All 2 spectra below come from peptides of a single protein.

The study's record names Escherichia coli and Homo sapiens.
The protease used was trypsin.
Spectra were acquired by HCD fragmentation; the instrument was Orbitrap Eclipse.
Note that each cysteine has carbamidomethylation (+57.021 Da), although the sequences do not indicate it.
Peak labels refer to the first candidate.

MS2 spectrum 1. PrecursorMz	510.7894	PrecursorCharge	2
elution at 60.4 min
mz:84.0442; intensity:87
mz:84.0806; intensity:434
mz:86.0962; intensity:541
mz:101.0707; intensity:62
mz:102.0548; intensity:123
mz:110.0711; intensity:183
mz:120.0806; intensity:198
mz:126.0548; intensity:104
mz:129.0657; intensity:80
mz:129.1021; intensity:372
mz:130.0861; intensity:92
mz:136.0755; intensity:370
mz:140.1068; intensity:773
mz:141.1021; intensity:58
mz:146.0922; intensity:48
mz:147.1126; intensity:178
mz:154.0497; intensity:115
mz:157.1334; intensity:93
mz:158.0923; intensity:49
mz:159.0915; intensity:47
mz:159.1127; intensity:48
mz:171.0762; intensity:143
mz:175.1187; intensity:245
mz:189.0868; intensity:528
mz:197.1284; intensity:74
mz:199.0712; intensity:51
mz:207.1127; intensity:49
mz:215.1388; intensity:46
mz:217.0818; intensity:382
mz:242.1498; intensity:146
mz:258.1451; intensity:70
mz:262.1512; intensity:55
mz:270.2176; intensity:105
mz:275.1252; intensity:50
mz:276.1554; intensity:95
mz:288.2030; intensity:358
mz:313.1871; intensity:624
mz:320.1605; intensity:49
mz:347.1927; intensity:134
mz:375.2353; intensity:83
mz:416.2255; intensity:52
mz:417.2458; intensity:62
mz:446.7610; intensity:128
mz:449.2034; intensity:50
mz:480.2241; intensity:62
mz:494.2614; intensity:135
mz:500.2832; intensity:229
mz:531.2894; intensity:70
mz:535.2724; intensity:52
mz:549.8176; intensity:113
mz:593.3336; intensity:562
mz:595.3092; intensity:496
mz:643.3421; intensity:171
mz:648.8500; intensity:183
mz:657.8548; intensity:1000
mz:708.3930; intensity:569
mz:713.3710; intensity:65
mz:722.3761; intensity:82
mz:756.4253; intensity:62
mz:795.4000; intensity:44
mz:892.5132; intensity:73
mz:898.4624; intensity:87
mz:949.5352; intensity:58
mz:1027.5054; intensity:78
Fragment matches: Imm-E-H2O 84.0442, Imm-K-NH3 84.0806, Imm-L/I 86.0962, a2 101.0707, Imm-E 102.0548, Imm-F 120.0806, b2 129.0657, y1-H2O 129.1021, y1-NH3 130.0861, y1 147.1126, y2-H2O 258.1451, y2 276.1554, b3 313.1871, TFA internal 320.1605, y3 347.1927, y7++ 446.7610, TFAE internal 449.2034, y4 494.2614, y5 595.3092, y6 708.3930, y7 892.5132, y8 949.5352
First choice: AGK(prop)ITFAEK
Conf.: 0.90
Other candidates: none

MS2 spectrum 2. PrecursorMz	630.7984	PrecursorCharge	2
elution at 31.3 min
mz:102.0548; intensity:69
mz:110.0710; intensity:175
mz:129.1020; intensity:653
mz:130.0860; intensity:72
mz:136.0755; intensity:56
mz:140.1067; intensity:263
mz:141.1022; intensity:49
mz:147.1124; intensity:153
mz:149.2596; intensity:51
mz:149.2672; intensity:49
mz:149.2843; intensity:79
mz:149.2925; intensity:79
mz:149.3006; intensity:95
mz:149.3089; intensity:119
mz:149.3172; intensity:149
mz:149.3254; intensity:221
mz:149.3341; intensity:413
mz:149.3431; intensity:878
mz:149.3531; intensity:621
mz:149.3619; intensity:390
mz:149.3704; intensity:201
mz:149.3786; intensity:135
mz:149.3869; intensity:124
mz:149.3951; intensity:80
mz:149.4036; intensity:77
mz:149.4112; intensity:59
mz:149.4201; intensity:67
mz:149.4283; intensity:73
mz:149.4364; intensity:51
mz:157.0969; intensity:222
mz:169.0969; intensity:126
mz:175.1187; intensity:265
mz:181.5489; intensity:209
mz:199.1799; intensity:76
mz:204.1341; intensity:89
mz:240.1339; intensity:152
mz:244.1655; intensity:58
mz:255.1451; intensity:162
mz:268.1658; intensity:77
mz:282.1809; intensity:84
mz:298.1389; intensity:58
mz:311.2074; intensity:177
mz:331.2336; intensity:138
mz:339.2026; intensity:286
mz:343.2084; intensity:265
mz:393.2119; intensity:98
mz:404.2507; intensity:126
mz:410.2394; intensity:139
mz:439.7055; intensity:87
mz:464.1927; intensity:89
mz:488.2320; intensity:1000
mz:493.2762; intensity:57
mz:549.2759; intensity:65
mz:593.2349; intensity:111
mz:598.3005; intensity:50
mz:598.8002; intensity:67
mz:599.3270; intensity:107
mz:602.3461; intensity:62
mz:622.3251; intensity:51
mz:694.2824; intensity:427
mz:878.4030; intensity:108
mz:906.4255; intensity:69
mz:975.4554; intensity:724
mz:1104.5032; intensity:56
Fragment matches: Imm-E 102.0548, a2 129.1020, b2 157.0969, y1 175.1187, y6++ 439.7055, y3 464.1927, y7++ 488.2320, y4 593.2349, y5 694.2824, y6 878.4030, y7 975.4554, y8 1104.5032
First choice: GVEPK(prop)TECER
Conf.: 0.90
Other candidates: none

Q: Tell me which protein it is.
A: Transferrin receptor protein 1 (TFRC, P02786, Homo sapiens).

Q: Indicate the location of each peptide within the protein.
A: GVEPKTECER (91-100), AGKITFAEK (259-267).

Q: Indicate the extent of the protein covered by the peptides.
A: Residue count: 19 covered of 760 total (2%).